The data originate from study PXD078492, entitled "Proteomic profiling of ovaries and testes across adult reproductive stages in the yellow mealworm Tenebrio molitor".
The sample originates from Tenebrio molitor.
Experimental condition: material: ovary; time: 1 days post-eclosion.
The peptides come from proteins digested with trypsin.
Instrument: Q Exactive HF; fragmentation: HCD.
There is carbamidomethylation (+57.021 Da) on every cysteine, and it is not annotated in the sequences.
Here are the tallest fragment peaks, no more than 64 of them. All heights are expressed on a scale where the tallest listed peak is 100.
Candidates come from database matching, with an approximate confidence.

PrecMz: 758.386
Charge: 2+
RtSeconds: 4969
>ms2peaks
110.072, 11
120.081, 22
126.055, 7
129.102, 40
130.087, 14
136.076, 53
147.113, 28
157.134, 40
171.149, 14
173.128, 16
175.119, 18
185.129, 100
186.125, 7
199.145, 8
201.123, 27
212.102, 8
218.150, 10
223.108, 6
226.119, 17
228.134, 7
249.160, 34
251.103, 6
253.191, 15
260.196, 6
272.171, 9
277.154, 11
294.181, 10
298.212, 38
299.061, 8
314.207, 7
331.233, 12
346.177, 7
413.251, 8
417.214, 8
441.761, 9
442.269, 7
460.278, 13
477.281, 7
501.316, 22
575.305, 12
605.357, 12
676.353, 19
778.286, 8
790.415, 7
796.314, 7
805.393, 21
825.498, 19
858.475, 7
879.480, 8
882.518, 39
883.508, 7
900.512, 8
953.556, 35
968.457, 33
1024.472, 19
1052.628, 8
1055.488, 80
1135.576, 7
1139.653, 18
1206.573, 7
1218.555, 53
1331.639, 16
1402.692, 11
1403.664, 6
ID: IALYSYETDEAIK [very high, 99%]
Mods: none; Elemental formula: C69H106N14O24; Monoisotopic mass: 1514.7504 Da; Matched intensity: 56%; Bond coverage: 11 of 12; Taxon: Tenebrio molitor; Precursor neutral mass: 1514.757 Da
What each peak is: y1 = 147.11 | y2 = 260.20 | y3 = 331.23 | y4 = 460.28 | y5 = 575.31 | y6 = 676.35 | y7 = 805.39 | y8 = 968.46 | y9 = 1055.49 | y10 = 1218.56 | y11 = 1331.64 | b2 = 185.13 | b3 = 298.21 | y1-H2O = 129.10 | y1-NH3 = 130.09 | y3-NH3 = 314.21 | y4-H2O = 442.27 | a2 = 157.13 | internal YS-CO = 223.11 | internal LY-CO = 249.16 | internal YS = 251.10 | internal LY = 277.15 | immonium Y = 136.08